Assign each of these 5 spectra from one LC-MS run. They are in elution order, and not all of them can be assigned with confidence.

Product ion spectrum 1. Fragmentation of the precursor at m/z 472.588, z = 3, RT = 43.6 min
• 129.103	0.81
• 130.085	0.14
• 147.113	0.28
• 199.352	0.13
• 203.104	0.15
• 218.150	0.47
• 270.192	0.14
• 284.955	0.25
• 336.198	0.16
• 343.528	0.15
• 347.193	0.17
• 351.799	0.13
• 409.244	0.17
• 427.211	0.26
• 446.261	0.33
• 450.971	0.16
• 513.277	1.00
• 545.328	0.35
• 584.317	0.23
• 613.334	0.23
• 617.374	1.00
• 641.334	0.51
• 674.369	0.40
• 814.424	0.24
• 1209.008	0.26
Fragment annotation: 147.11 = y1 +K, 218.15 = y2 +A, 347.19 = y3 +E, 446.26 = y4 +V, 545.33 = y5 +V, 674.37 = y6 +E, 270.19 = b2 +RI, 513.28 = b4 +QN[+0.9840], 584.32 = b5 +A, 641.33 = b6 +G, 129.10 = y1-H2O, 130.09 = y1-NH3, 814.42 = y8-H2O, 427.21 = b8-H2O++
Top hit: RIQN[+0.9840]AGTEVVEAK
Estimated probability: 0.85
Lower-ranked matches: RIQ[+0.9840]NAGTEVVEAK, 0.15

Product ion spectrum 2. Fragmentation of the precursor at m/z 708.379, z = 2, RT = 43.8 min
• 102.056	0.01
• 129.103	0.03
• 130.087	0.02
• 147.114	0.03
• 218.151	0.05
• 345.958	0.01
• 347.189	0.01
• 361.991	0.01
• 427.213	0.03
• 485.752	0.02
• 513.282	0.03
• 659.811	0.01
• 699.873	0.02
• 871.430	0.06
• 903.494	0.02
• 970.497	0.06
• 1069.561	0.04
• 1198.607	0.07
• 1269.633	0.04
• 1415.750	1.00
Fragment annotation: 147.11 = y1 +K, 218.15 = y2 +A, 347.19 = y3 +E, 903.49 = y9, 513.28 = b4, 871.43 = b8, 970.50 = b9 +V, 485.75 = b9++, 1069.56 = b10 +V, 1198.61 = b11 +E, 1269.63 = b12 +A, 129.10 = y1-H2O, 130.09 = y1-NH3, 427.21 = b8-H2O++, 699.87 = precursor-NH3++, 1415.75 = precursor, 102.06 = immonium E
Top hit: RIQN[+0.9840]AGTEVVEAK
Estimated probability: 0.85
Lower-ranked matches: RIQ[+0.9840]NAGTEVVEAK, 0.15

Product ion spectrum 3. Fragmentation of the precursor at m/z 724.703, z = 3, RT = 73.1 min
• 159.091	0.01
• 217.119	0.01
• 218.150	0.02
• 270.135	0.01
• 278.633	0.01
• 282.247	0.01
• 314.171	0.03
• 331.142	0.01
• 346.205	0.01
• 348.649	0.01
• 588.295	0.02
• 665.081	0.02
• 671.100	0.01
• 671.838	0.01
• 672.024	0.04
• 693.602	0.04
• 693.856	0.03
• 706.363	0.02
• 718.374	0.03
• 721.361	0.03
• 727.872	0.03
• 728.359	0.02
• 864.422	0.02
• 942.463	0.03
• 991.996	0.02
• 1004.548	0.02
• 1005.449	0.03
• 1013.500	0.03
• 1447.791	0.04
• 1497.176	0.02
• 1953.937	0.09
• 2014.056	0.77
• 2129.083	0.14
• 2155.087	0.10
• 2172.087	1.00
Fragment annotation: no assignments
Top hit: no confident match

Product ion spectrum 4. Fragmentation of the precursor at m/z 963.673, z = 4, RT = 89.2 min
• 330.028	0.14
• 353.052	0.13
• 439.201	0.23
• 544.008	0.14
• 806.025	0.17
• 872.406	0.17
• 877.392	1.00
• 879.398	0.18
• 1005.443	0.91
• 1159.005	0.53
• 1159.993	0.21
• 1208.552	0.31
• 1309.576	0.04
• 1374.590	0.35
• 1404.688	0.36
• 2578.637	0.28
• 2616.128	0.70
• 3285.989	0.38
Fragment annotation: 877.39 = y8, 439.20 = y8++, 1005.44 = y10 +GA, 872.41 = b15++, 1159.01 = b20++, 806.03 = b21+++ +V, 1374.59 = b25++
Top hit: VIDHYENPRNVGSFDNNDDN[+0.9840]VGSGMVGAPAC[+57.0215]GDVMK
Estimated probability: 0.20
Lower-ranked matches: VIDHYENPRNVGSFDNN[+0.9840]DDNVGSGMVGAPAC[+57.0215]GDVMK, 0.15; VIDHYENPRNVGSFDN[+0.9840]NDDNVGSGMVGAPAC[+57.0215]GDVMK, 0.15; other, 0.50

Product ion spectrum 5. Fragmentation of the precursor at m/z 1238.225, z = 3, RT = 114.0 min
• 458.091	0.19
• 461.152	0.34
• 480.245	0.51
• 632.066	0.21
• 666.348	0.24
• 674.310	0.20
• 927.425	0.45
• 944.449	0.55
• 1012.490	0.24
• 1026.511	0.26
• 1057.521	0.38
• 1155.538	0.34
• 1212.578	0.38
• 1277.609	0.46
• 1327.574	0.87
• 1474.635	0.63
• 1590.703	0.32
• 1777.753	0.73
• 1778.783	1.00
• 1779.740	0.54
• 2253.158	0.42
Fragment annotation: 480.25 = y4, 666.35 = y6 +SV, 927.43 = y8 +C[+57.0215]T, 1026.51 = y9 +V, 1155.54 = y10 +E, 1212.58 = y11 +G, 1327.57 = y12 +N[+0.9840], 1474.64 = y13 +F, 1777.75 = y16 +STD, 944.45 = b10, 1057.52 = b11 +L, 1277.61 = b13 +GY, 461.15 = TEDD internal
Top hit: AAAEGEMKGVLGYTEDDVVSTDFN[+0.9840]GEVC[+57.0215]TSVFDAK
Estimated probability: 0.85
Lower-ranked matches: other, 0.15

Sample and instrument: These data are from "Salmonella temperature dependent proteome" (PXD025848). Organism(s): Salmonella enterica subsp. enterica serovar Typhimurium str. 14028S. Late-log cells lysed in 9.3 M urea; DTT reduction, iodoacetamide alkylation, LysC/trypsin digestion; nano-LC on PepMap C18 (50 cm, 180 min gradient) with Q Exactive Plus, data-dependent MS/MS, label-free quantification. Proteolysis: trypsin.